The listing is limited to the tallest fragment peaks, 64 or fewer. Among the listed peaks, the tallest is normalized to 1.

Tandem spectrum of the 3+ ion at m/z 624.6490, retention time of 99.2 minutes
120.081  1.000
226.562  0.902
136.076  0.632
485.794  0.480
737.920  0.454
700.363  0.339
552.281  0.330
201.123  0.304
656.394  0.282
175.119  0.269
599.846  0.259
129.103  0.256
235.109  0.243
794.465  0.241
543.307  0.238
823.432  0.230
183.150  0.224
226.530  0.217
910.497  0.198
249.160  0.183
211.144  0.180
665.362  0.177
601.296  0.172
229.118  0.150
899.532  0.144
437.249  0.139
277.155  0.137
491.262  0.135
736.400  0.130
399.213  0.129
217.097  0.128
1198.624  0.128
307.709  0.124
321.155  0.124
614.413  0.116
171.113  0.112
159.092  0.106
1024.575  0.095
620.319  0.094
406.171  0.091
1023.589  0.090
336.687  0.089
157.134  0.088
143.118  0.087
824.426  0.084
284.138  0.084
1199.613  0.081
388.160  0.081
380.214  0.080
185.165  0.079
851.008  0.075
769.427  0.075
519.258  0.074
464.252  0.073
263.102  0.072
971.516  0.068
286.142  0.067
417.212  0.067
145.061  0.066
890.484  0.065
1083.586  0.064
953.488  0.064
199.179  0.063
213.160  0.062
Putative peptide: FDPWKDLFSAIDVYR
Confidence: confident
Lower-ranked matches: none
Modifications: none | Molecular formula: C90H126N20O24 | Theoretical neutral mass: 1870.9254 Da | From protein: Glycosyl transferase family 1 (CBS1_00240, A0ABX5QPF0) | Protein positions: 231-245 | Protein's organism: Fervidobacterium changbaicum | Residues whose order the peaks leave open: F1-D2, P3-K5, L7-F8, V13-Y14
Peak annotations: 120.081 (F immonium), 136.076 (Y immonium), 159.092 (W immonium), 175.119 (y1), 235.109 (a2), 263.102 (b2), 321.155 (y2-NH3), 437.249 (y3), 552.281 (y4), 665.362 (y5), 736.400 (y6), 823.432 (y7), 953.488 (y8-NH3), 1083.586 (y9), 1198.624 (y10)

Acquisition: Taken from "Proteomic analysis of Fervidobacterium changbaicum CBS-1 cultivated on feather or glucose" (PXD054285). Sample: Fervidobacterium changbaicum. The sample: strain: CBS-1; genome: CP026721. The digest was prepared with trypsin. Source instrument: Orbitrap Exploris 480.